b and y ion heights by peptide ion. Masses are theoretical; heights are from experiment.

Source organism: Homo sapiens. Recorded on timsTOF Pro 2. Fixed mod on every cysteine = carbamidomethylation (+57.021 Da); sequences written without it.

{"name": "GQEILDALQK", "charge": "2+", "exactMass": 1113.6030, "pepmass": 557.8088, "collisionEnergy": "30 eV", "ions": [[275.171,44,"y2+"],[315.130,28,"b3+"],[388.255,49,"y3+"],[428.214,66,"b4+"],[459.293,14,"y4+"],[541.298,32,"b5+"],[574.320,19,"y5+"],[656.325,28,"b6+"],[687.404,73,"y6+"],[727.362,36,"b7+"],[800.488,52,"y7+"],[840.446,32,"b8+"],[929.530,100,"y8+"]]}

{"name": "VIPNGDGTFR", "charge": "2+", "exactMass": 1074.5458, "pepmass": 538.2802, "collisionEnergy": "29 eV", "ions": [[322.187,46,"y2+"],[424.255,49,"b4+"],[480.257,53,"y4+"],[595.283,37,"y5+"],[596.304,20,"b6+"],[652.305,62,"y6+"],[653.325,45,"b7+"],[766.348,75,"y7+"],[863.401,100,"y8+"],[976.485,31,"y9+"]]}

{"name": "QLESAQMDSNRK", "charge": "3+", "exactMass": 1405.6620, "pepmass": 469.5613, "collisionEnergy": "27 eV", "ions": [[252.648,24,"y4++"],[303.214,12,"y2+"],[371.193,16,"b3+"],[375.682,30,"y6++"],[417.257,16,"y3+"],[439.711,23,"y7++"],[458.225,19,"b4+"],[475.230,28,"y8++"],[504.289,25,"y4+"],[518.746,38,"y9++"],[529.262,10,"b5+"],[583.267,50,"y10++"],[619.316,100,"y5+"],[639.809,13,"y11++"],[657.320,6,"b6+"],[750.356,31,"y6+"],[788.361,15,"b7+"],[878.415,22,"y7+"],[949.452,28,"y8+"],[1036.484,6,"y9+"]]}

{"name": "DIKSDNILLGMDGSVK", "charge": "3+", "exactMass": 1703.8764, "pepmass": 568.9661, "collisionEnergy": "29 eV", "ions": [[337.161,13,"b6++"],[390.235,14,"y4+"],[403.707,24,"y8++"],[444.245,9,"b4+"],[450.245,11,"b8++"],[460.250,10,"y9++"],[505.262,12,"y5+"],[506.787,10,"b9++"],[559.272,7,"b5+"],[636.302,22,"y6+"],[673.315,33,"b6+"],[693.324,100,"y7+"],[738.890,2,"y14++"],[786.399,77,"b7+"],[795.432,16,"y15++"],[806.408,55,"y8+"],[899.483,15,"b8+"],[919.492,7,"y9+"]]}